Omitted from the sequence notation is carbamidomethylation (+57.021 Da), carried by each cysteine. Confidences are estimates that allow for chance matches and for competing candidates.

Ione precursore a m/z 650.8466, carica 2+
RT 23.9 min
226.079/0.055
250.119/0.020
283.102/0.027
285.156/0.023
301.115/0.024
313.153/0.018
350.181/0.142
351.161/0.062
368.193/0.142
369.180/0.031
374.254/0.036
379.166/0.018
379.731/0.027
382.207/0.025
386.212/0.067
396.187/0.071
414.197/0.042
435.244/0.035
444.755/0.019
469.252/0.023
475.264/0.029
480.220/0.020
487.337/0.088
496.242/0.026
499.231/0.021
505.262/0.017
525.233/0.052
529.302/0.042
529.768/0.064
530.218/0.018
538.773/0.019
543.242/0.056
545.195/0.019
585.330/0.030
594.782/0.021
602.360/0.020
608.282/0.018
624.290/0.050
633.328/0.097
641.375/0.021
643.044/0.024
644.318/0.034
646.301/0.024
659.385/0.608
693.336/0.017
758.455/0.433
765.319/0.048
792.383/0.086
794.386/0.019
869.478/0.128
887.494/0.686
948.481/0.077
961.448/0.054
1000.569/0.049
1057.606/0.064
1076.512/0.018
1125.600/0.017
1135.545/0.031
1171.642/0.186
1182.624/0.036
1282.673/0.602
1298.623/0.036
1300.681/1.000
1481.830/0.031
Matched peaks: precursor 1300.681 | y8 887.494 | y6 659.385 | y7 758.455 | y11 1171.642 | y8-18 869.478 | y4 487.337 | b4-18 396.187 | y10 1057.606 | b5 543.242 | b2-18 226.079 | b5-18 525.233 | b6-18 624.290 | y9 1000.569 | y10(2+) 529.302 | b4 414.197 | y3 374.254 | y8-18(2+) 435.244 | y5-17 585.330 | y7(2+) 379.731 | b3-18 283.102 | b3 301.115 | internal NGI 285.156 | y6-18 641.375 | y5 602.360
Proposed peptides:
#1 ENGIEVGDIAKR: high, 99%
Modified residues: none; Theoretical neutral mass: 1299.6783 Da; Mass error: +0.3 ppm; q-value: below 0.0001; Source protein: Glycine dehydrogenase (decarboxylating) (gcvP, A5FMT0); Position in protein: 815-826; Taxon: Flavobacterium johnsoniae; Observed mass: 1299.679 Da; Order taken from the database: A10-R12

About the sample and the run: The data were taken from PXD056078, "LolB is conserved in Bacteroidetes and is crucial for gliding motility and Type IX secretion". Sample organism: Flavobacterium johnsoniae. Proteins were digested with trypsin. For these measurements the instrument was timsTOF Pro.